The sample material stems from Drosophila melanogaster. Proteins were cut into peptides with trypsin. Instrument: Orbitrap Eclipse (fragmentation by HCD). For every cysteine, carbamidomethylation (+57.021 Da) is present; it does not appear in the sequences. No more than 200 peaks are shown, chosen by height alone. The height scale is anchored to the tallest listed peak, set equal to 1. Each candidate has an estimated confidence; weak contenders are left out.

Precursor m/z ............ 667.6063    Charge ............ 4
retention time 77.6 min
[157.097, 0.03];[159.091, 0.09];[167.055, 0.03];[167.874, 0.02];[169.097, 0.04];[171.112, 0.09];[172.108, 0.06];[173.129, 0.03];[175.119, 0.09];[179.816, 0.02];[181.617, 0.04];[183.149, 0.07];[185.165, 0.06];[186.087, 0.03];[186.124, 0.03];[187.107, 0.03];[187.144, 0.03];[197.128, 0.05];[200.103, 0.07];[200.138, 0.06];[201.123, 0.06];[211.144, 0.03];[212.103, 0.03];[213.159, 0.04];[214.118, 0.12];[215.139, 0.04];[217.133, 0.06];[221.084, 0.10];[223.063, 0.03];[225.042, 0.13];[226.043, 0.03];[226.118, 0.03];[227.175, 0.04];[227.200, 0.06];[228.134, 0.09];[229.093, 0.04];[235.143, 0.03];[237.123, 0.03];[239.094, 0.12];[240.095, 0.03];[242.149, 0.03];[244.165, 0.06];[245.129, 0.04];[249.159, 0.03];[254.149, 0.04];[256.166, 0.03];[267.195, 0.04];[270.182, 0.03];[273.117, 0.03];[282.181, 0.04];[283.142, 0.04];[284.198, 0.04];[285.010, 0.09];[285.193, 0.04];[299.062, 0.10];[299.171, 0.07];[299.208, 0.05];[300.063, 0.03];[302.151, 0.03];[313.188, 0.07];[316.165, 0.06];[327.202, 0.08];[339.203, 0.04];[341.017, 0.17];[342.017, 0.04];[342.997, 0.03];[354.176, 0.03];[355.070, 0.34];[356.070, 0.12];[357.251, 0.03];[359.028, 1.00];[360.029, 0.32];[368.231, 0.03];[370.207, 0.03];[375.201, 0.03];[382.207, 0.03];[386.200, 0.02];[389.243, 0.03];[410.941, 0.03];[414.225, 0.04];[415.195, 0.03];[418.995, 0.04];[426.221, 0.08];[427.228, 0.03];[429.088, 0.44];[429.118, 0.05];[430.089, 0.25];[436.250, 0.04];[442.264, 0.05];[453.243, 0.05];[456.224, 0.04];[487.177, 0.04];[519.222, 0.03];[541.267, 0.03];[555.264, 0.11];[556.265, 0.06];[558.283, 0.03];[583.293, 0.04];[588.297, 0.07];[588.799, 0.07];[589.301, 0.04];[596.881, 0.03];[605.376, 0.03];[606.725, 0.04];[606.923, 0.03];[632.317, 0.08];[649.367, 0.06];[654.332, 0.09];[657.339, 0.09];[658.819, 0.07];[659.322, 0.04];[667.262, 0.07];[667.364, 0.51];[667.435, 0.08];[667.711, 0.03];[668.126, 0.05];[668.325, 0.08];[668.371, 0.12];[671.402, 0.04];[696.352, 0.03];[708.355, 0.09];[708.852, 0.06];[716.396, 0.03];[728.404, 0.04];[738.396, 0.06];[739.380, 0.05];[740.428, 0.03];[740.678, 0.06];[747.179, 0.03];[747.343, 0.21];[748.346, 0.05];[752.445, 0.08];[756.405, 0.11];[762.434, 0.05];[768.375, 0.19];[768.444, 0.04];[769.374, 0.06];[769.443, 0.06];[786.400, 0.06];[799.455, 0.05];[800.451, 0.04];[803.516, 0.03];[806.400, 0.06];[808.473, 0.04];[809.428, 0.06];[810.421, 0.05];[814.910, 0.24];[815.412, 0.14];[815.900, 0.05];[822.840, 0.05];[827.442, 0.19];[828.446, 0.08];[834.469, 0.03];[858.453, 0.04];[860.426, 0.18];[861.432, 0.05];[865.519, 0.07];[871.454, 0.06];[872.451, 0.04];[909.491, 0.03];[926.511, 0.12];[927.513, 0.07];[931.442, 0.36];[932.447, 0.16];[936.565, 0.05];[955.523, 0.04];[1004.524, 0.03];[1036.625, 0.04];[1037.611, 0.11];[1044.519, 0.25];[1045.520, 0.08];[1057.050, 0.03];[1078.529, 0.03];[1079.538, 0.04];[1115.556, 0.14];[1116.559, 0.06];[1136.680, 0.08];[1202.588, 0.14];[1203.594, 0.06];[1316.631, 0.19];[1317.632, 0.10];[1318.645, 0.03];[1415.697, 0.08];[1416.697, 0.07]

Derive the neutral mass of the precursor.
Computed: 2666.396 Da. Method: (m/z − 1.00728) × 4.

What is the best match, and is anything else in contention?
IGQMGLGVAVLGGVVNSALYNVEGGHR - 0.99

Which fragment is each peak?
171.11: b2
175.12: y1
214.12: internal GGV
228.13: internal GLG
256.17: internal GVV
270.18: internal LGV
273.12: internal NSA
284.20: internal AVL
299.17: b3
302.15: internal MGL
313.19: internal VVN
327.20: internal GLGV
370.21: internal GVVN
386.20: internal NSAL
426.22: y4
427.23: y4 isotope
555.26: y5
556.27: y5 isotope
558.28: y10++
583.29: b6-NH3
654.33: y6
657.34: b7
658.82: y12++
659.32: y12++ isotope
708.36: y13++
708.85: y13++ isotope
738.40: b8-H2O
739.38: b8-NH3
756.41: b8
768.38: y7
769.37: y7 isotope
786.40: y15++
806.40: y16-NH3++
809.43: b9-H2O
810.42: b9-NH3
814.91: y16++
815.41: y16++ isotope
827.44: b9
828.45: b9 isotope
871.45: y17++
909.49: b10-NH3
926.51: b10
927.51: b10 isotope
931.44: y8
932.45: y8 isotope
1044.52: y9
1045.52: y9 isotope
1115.56: y10
1116.56: y10 isotope
1202.59: y11
1203.59: y11 isotope
1316.63: y12
1317.63: y12 isotope
1318.65: y12 2nd isotope
1415.70: y13
1416.70: y13 isotope